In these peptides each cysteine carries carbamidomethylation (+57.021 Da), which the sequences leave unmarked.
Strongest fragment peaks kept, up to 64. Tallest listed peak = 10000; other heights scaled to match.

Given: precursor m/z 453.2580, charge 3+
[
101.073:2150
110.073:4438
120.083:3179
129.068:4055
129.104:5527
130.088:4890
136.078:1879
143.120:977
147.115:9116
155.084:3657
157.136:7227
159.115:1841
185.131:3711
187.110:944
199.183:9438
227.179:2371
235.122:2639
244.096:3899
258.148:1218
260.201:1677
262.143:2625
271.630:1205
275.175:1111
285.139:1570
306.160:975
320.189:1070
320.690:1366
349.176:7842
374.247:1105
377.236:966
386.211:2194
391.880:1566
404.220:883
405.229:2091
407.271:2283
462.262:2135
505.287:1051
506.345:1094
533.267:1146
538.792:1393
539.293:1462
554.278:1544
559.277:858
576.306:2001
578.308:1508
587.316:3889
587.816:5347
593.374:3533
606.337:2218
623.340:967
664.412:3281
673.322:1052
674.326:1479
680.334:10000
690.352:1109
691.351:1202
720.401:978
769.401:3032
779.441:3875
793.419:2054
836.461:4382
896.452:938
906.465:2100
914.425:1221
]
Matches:
1. IAPGIHYTMGGIK | highly likely, 90%
Matched intensity: 39% | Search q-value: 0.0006 | Protein: Flavocytochrome c (RAK27_07835, A0AAW9K2B2) | Species: Carnobacterium maltaromaticum | Neutral mass: 1356.752 Da | Order not shown by the fragments: I1-A2, G4-I5
Peak assignments: 110.073 immonium H; 129.104 y1-H2O; 130.088 y1-NH3; 136.078 immonium Y; 147.115 y1; 157.136 a2; 159.115 y3^2; 185.131 b2; 260.201 y2; 374.247 y4; 391.880 y11^3; 405.229 PGIH internal; 505.287 y5; 538.792 y10^2; 539.293 y10^2 M+1; 578.308 y11-H2O^2; 587.316 y11^2; 587.816 y11^2 M+1; 606.337 y6; 769.401 y7; 906.465 y8

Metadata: Sample details: material: bacterial cells; medium: meat simulation medium; time: exponential growth phase. Proteins were subjected to digestion with trypsin. The peptide ions were fragmented by HCD; the mass spectrometer was Q Exactive HF-X.